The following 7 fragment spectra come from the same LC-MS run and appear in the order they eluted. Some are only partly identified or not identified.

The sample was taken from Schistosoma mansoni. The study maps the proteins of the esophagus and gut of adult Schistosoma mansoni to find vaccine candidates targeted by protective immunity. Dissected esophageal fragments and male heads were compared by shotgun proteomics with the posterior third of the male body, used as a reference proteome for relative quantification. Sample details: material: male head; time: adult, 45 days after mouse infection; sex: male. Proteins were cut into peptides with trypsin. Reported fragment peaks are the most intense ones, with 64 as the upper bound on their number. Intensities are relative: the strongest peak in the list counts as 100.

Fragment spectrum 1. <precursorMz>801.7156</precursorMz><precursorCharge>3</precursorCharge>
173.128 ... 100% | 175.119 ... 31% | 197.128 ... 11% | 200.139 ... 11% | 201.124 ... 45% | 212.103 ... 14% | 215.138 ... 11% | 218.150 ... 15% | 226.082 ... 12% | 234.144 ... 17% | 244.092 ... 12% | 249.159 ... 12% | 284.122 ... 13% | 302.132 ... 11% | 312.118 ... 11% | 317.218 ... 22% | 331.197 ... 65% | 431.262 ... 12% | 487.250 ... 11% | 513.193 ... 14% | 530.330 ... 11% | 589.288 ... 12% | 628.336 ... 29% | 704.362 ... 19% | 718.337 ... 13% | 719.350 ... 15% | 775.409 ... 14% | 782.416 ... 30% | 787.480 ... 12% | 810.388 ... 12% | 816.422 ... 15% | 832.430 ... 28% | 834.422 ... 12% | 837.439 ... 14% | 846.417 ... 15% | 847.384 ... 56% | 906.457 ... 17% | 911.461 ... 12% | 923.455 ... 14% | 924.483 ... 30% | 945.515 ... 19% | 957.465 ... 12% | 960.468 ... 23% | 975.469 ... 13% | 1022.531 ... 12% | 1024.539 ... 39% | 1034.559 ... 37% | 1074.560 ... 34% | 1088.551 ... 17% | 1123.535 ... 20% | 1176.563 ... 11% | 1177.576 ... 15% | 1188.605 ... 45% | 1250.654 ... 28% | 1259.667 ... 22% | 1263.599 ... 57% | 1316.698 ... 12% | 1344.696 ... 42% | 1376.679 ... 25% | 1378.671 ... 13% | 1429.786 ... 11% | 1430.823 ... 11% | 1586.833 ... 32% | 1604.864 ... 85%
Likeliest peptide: SIENPADNDMYTQHSVAVNVAK
How sure: probable
Error: +3.2 ppm
Bond coverage: 6 of 21
Peaks accounted for: {"y2 +AK": 218.150, "y3 +V": 317.218, "y4 +N": 431.262, "y5 +V": 530.330, "y12": 1316.698, "b2 +SI": 201.124, "y2-H2O": 200.139, "a2": 173.128}

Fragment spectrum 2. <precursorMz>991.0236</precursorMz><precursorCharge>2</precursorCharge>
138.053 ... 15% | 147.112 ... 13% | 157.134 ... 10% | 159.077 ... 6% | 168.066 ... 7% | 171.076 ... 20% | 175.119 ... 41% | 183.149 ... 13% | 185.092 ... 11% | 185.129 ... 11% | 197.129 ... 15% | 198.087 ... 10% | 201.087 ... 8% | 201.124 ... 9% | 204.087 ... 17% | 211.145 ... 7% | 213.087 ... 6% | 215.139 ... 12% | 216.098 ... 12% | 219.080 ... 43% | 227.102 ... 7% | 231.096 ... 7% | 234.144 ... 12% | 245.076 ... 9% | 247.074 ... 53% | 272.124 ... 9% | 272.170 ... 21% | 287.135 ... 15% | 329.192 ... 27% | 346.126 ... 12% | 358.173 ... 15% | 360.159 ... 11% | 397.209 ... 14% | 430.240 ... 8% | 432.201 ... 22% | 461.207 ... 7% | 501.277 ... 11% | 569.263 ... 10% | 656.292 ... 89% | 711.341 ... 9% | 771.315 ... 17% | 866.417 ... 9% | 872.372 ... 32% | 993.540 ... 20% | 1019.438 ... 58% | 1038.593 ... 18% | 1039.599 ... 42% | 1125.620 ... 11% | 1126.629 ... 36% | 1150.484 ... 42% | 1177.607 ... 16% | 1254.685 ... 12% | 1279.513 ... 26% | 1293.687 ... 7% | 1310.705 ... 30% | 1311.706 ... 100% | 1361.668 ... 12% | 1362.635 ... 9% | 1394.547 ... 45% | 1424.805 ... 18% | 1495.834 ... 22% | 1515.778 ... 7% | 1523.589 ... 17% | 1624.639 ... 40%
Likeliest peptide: TGQAEALGQSPEVVIATPGR
How sure: confident
Error: +2.5 ppm
Bond coverage: 10 of 19
Peaks accounted for: {"y1 +R": 175.119, "y3 +PG": 329.192, "y4 +T": 430.240, "y5 +A": 501.277, "y10": 1038.593, "y11 +S": 1125.620, "y13 +GQ": 1310.705, "b2 +TG": 159.077, "b3 +Q": 287.135, "b4 +A": 358.173, "y13-NH3": 1293.687}

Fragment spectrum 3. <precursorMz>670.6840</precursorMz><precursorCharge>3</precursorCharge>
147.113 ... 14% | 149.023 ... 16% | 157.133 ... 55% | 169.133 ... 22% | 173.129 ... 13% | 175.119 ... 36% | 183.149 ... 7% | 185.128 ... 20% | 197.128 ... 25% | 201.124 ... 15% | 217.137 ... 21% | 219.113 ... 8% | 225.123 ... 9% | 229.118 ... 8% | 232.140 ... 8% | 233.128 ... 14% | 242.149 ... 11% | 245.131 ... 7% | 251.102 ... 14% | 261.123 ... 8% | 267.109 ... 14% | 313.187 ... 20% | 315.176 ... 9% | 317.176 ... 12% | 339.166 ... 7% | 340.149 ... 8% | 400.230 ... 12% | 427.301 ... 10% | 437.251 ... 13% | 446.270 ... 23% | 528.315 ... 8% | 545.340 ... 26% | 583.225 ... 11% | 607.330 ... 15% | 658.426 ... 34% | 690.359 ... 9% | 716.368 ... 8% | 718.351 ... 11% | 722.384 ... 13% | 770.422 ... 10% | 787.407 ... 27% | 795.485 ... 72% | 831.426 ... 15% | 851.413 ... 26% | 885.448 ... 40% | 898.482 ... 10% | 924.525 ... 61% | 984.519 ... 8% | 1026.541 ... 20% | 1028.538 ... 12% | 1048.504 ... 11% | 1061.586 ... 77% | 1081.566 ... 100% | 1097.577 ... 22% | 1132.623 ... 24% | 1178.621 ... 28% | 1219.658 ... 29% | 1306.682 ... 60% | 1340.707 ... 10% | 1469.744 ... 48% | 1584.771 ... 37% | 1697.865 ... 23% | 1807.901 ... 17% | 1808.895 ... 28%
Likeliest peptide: AIQLDYSSAHEHLVSALR
How sure: confident
Error: -1.4 ppm
Bond coverage: 14 of 17
Peaks accounted for: {"y1 +R": 175.119, "y4 +SAL": 446.270, "y5 +V": 545.340, "y6 +L": 658.426, "y7 +H": 795.485, "y8 +E": 924.525, "y9 +H": 1061.586, "y10 +A": 1132.623, "y11 +S": 1219.658, "y12 +S": 1306.682, "y13 +Y": 1469.744, "y14 +D": 1584.771, "y15 +L": 1697.865, "b2 +AI": 185.128, "b3 +Q": 313.187, "y5-NH3": 528.315, "y16-H2O": 1807.901, "y16-NH3": 1808.895, "a2": 157.133, "int. LD-CO": 201.124, "int. LD": 229.118, "int. IQ": 242.149, "int. YS": 251.102, "int. HE": 267.109, "int. HLVS": 437.251}

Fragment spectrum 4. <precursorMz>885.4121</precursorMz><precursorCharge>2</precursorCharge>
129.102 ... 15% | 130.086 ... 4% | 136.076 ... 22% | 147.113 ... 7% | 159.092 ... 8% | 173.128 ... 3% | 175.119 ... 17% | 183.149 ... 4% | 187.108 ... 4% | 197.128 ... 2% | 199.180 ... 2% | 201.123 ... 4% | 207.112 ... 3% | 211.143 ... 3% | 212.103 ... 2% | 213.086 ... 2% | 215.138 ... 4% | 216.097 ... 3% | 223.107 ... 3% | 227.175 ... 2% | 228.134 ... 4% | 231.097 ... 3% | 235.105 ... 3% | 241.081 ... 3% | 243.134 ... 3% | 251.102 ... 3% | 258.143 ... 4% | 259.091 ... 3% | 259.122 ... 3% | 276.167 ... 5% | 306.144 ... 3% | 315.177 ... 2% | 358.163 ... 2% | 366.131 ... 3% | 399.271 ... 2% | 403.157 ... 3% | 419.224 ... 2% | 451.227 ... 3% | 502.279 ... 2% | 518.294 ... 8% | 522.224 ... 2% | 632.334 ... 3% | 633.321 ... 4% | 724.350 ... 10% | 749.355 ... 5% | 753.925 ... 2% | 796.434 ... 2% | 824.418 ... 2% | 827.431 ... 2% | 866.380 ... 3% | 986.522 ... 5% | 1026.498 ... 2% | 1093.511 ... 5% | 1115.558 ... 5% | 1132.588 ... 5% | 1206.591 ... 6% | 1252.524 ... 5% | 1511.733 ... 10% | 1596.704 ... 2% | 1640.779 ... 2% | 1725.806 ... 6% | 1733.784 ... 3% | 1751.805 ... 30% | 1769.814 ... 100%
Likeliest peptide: EESYEETIRDLTER
How sure: confident
Error: -1.1 ppm
Bond coverage: 7 of 13
Peaks accounted for: {"y1 +R": 175.119, "y4 +LTE": 518.294, "y5 +D": 633.321, "y8^2+ +TIR": 502.279, "y9 +E": 1132.588, "y12 +SYE": 1511.733, "y13 +E": 1640.779, "b2 +EE": 259.091, "b10": 1252.524, "y8-NH3": 986.522, "y9-NH3": 1115.558, "b2-H2O": 241.081, "a2": 231.097, "parent": 1769.814, "immonium Y": 136.076}

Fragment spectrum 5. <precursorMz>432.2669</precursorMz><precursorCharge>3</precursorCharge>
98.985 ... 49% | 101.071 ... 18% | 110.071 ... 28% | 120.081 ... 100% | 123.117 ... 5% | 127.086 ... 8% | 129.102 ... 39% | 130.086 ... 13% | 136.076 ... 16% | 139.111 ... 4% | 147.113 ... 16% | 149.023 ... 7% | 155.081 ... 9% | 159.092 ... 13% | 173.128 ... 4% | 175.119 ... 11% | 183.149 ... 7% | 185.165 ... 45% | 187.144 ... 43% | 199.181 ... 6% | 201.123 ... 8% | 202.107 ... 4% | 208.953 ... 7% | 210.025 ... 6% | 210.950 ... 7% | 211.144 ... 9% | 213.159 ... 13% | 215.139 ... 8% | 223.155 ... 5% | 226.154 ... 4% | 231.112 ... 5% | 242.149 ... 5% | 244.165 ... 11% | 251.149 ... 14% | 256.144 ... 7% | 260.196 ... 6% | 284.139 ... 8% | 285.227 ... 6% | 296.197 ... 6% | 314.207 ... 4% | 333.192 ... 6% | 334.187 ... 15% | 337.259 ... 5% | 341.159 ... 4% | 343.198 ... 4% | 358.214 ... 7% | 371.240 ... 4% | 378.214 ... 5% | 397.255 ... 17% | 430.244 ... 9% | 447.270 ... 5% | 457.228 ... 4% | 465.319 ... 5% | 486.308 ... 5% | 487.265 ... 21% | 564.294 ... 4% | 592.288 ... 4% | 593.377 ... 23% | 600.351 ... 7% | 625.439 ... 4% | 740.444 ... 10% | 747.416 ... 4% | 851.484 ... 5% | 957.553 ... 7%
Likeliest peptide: LVTLQFPVHLK
How sure: confident
Error: -1.6 ppm
Bond coverage: 7 of 10
Peaks accounted for: {"y1 +K": 147.113, "y2 +L": 260.196, "y3 +H": 397.255, "y5 +PV": 593.377, "y6 +F": 740.444, "b2 +LV": 213.159, "b3 +T": 314.207, "y1-H2O": 129.102, "y1-NH3": 130.086, "y7-NH3": 851.484, "b3-H2O": 296.197, "a2": 185.165, "int. PVH": 334.187, "int. TLQ": 343.198, "int. PVHL": 447.270, "immonium Q": 101.071, "immonium H": 110.071, "immonium F": 120.081}

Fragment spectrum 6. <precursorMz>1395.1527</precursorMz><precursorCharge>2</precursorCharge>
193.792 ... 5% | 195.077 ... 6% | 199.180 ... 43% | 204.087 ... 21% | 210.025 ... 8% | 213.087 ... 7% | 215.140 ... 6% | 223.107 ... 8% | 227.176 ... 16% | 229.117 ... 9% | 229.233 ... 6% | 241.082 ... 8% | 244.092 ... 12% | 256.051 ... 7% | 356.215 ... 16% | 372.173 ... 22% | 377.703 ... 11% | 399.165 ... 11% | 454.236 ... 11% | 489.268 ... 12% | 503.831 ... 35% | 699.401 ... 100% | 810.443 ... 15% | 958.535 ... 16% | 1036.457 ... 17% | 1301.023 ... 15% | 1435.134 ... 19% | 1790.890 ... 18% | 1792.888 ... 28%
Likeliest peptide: LLEEWTEEDEQLM[Oxidation]YHQPINEVK
How sure: possible
Peaks accounted for: {"y4": 489.268, "y6 +PI": 699.401, "b2 +LL": 227.176, "b3 +E": 356.215, "y7-NH3": 810.443, "a2": 199.180}

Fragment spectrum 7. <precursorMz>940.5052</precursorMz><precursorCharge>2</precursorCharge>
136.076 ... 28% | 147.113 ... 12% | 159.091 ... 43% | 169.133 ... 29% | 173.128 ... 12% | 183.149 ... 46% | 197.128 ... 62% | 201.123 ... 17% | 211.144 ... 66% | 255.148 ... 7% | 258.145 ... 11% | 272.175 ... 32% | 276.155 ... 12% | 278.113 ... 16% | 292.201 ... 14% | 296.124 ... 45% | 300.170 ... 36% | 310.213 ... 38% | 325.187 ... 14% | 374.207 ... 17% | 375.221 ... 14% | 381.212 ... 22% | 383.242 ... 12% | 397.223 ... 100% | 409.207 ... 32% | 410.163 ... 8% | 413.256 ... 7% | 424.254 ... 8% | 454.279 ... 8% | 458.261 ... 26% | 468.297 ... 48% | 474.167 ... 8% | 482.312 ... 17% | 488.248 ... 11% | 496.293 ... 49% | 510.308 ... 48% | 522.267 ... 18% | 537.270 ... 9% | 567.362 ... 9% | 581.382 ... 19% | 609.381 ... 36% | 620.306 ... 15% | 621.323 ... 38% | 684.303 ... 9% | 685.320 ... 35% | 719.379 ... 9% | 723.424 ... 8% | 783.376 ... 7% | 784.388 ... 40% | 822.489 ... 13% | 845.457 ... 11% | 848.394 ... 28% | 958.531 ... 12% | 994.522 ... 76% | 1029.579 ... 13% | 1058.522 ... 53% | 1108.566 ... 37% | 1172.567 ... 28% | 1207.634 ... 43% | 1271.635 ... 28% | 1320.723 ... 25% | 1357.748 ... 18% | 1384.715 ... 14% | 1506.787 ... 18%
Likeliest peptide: VPLWIVNPLYYM[Oxidation]VEK
How sure: confident
Error: +0.2 ppm
Bond coverage: 12 of 14
Peaks accounted for: {"y1 +K": 147.113, "y2 +E": 276.155, "y3 +V": 375.221, "y4 +M[Oxidation]": 522.267, "y5 +Y": 685.320, "y6 +Y": 848.394, "y8 +PL": 1058.522, "y9 +N": 1172.567, "y10 +V": 1271.635, "y11 +I": 1384.715, "b2 +VP": 197.128, "b3 +L": 310.213, "b4 +W": 496.293, "b5 +I": 609.381, "b7 +VN": 822.489, "y2-H2O": 258.145, "y4-CH4SO": 458.261, "y5-CH4SO": 621.323, "y6-CH4SO": 784.388, "y8-CH4SO": 994.522, "y9-CH4SO": 1108.566, "y10-CH4SO": 1207.634, "y11-CH4SO": 1320.723, "b3-H2O": 292.201, "a2": 169.133, "a4": 468.297, "a5": 581.382, "int. NPL": 325.187, "int. PLY": 374.207, "int. PLW": 397.223, "int. LWI": 413.256, "int. IVNP": 424.254, "int. YYM[Oxidation]": 474.167, "int. NPLY": 488.248, "int. PLWI": 510.308, "int. PLYY": 537.270, "int. PLYYM[Oxidation]": 684.303, "int. PLWIVN": 723.424, "int. PLYYM[Oxidation]V": 783.376, "immonium Y": 136.076, "immonium W": 159.091}